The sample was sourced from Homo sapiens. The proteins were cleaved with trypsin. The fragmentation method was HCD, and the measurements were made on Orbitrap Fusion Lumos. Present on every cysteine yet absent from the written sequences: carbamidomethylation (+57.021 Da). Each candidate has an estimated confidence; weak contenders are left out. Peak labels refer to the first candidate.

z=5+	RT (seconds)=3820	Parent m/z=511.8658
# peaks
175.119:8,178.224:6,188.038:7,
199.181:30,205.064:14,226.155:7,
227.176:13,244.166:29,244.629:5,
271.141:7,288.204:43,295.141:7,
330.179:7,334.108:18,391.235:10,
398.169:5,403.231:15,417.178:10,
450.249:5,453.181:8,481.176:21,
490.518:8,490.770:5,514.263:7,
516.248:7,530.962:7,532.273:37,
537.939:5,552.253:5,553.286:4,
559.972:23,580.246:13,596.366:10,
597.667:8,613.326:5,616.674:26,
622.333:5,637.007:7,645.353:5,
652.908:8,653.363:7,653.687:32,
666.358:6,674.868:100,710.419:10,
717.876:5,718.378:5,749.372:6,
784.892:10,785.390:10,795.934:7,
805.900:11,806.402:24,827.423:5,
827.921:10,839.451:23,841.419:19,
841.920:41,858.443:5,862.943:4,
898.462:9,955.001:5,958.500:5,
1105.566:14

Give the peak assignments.
y2 +PK 244.166, y3 +F 391.235, y11 2+ 674.868, y11 3+ 450.249, y12 2+ +K[GG] 795.934, y12 3+ 530.962, y13 2+ +S 839.451, y13 3+ 559.972, y14 3+ +L 597.667, y15 3+ +G 616.674, b2 +GM[Oxidation] 205.064, b3 +E 334.108, b4 +F 481.176, b5 +V 580.246, y2-H2O 226.155, y5-NH3 2+ 330.179, y11-NH3 2+ 666.358, b4-CH4SO 417.178, b5-CH4SO 516.248, a4 453.181, a5 552.253

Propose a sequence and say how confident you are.
* GM[Oxidation]EFVQGLSK[GG]PGRPHQWVFPK	99%